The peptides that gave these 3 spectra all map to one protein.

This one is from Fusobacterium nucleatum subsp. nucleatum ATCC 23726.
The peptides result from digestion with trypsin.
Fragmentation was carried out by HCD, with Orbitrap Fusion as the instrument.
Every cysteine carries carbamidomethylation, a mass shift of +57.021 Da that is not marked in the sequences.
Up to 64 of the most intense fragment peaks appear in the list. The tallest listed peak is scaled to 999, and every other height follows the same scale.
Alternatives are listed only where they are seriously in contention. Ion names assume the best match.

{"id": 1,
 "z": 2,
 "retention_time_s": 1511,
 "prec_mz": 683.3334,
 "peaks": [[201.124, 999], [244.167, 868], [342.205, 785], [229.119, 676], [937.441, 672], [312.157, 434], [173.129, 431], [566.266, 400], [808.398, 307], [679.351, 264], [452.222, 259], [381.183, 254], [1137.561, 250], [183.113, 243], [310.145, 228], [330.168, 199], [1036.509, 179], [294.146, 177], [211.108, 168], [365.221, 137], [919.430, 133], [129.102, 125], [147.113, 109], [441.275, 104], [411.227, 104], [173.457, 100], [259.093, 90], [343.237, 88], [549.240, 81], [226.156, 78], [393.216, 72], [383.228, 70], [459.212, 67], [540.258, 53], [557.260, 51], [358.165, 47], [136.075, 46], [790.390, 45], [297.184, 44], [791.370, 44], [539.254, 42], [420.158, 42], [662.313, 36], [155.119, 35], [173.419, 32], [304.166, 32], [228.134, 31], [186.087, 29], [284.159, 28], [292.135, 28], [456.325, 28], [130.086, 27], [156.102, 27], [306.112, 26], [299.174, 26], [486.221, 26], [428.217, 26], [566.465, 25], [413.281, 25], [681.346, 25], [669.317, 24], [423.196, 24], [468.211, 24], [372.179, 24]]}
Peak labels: y1 +K = 147.11, y2 +M(+31.99) = 310.15, y3 +A = 381.18, y4 +A = 452.22, y5 +N = 566.27, y6 +I = 679.35, y7 +E = 808.40, y8 +E = 937.44, y9 +V = 1036.51, y10 +T = 1137.56, b2 +EV = 229.12, b3 +T = 330.17, y1-H2O = 129.10, y1-NH3 = 130.09, y2-H2O = 292.14, y5-NH3 = 549.24, y6-NH3 = 662.31, y7-H2O = 790.39, y7-NH3 = 791.37, y8-H2O = 919.43, b2-H2O = 211.11, b3-H2O = 312.16, b4-H2O = 411.23, b6-H2O = 669.32, a2 = 201.12, internal EE = 259.09, internal INA = 299.17, internal AAM(+31.99) = 306.11, internal VEE = 358.17, internal EEI = 372.18, internal NAAM(+31.99) = 420.16, internal EINA = 428.22, internal TVEE = 459.21, internal EEIN = 486.22
Candidate sequences:
1. EVTVEEINAAM(+31.99)K (probable, 90%)

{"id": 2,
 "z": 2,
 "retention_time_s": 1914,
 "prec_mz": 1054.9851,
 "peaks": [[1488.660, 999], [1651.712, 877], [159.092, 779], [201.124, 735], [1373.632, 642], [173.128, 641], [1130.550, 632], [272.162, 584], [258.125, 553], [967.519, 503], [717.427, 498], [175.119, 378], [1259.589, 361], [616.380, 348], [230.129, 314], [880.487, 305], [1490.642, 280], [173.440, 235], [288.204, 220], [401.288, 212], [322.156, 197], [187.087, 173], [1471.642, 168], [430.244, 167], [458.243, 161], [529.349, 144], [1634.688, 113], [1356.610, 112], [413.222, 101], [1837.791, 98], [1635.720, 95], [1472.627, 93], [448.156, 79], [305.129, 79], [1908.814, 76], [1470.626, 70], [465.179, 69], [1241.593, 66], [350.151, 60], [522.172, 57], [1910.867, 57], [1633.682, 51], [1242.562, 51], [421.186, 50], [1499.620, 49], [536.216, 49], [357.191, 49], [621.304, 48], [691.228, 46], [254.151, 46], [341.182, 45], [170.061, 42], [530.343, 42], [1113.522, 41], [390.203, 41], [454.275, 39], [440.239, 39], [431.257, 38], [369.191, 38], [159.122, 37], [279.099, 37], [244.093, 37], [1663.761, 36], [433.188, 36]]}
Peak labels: y1 +R = 175.12, y2 +I = 288.20, y3 +L = 401.29, y4 +Q = 529.35, y5 +S = 616.38, y6 +T = 717.43, y7 +Y = 880.49, y8 +S = 967.52, y9 +M(+31.99) = 1130.55, y10 +E = 1259.59, y11 +N = 1373.63, y12 +D = 1488.66, y13 +Y = 1651.71, y14 +W = 1837.79, y15 +A = 1908.81, b2 +TV = 201.12, b3 +A = 272.16, b4 +W = 458.24, b5 +Y = 621.30, y9-NH3 = 1113.52, y10-H2O = 1241.59, y10-NH3 = 1242.56, y11-NH3 = 1356.61, y12-H2O = 1470.63, y12-NH3 = 1471.64, y13-NH3 = 1634.69, b3-H2O = 254.15, a2 = 173.13, a4 = 430.24, internal AW-CO = 230.13, internal NE = 244.09, internal AW = 258.13, internal YD = 279.10, internal WY-CO = 322.16, internal WY = 350.15, internal VAW = 357.19, internal AWY = 421.19, internal WYD = 465.18, internal AWYD = 536.22, W immonium = 159.09
Candidate sequences:
1. TVAWYDNEM(+31.99)SYTSQLIR (probable, 90%)

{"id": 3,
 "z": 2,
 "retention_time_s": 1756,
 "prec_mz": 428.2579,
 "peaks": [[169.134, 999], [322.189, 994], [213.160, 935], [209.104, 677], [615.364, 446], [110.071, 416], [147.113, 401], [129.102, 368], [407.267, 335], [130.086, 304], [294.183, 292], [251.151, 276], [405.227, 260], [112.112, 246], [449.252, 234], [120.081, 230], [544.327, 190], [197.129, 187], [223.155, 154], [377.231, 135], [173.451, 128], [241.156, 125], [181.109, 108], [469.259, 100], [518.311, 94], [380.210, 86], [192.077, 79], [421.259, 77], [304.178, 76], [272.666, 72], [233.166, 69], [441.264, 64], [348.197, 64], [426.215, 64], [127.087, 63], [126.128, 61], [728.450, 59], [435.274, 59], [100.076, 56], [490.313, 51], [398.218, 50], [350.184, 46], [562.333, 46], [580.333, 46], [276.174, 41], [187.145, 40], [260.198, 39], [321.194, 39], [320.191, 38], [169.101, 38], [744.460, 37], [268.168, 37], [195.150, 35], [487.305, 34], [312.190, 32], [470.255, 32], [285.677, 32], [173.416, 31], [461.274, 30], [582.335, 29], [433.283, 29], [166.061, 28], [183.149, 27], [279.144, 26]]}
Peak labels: y1 +K = 147.11, y2 +F = 294.18, y3 +L = 407.27, y4 +H = 544.33, y4^2+ = 272.67, y5 +A = 615.36, y6 +L = 728.45, b2 +(+26.02)-TL = 241.16, b3 +A = 312.19, b4 +H = 449.25, b5 +L = 562.33, y1-H2O = 129.10, y1-NH3 = 130.09, y2-H2O = 276.17, a1 = 100.08, a2 = 213.16, a4 = 421.26, internal LAH = 322.19, internal HLF = 398.22, internal LAHL = 435.27, internal AHLF = 469.26, H immonium = 110.07, F immonium = 120.08
Candidate sequences:
1. (+26.02)-TLAHLFK (probable, 85%)

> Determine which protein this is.
Glyceraldehyde-3-phosphate dehydrogenase (gap, D5RAR0).

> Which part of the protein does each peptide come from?
TLAHLFK (40-46), EVTVEEINAAMK (252-263), TVAWYDNEMSYTSQLIR (309-325).

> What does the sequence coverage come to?
They cover 36 of 335 residues (11%).